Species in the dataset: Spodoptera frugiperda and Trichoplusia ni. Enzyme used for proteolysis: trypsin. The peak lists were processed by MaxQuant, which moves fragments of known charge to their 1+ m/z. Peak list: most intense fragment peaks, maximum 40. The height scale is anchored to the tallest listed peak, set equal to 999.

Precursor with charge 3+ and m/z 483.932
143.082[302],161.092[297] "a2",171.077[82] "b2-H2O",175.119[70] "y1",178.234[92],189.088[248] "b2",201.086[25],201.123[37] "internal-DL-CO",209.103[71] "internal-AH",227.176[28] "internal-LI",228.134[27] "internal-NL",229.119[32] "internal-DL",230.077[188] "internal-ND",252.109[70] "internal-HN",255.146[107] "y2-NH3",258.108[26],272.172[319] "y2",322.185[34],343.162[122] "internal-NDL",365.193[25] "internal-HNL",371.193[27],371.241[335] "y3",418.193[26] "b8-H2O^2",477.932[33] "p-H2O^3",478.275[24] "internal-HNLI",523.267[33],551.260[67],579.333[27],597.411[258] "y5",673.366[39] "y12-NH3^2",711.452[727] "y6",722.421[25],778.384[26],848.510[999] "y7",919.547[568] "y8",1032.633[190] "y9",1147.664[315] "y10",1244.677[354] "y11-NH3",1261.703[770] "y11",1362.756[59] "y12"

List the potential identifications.
- STNDLAHNLIVPR (high, 99%)

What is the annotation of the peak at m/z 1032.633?
For m/z 1032.633, the assignment is y9: the last 9 residues (LAHNLIVPR), charge 1+.

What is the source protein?
Transcription factor capicua isoform X1 (LOC113499164, A0A7E5W3W3, Trichoplusia ni), residues 697 to 709.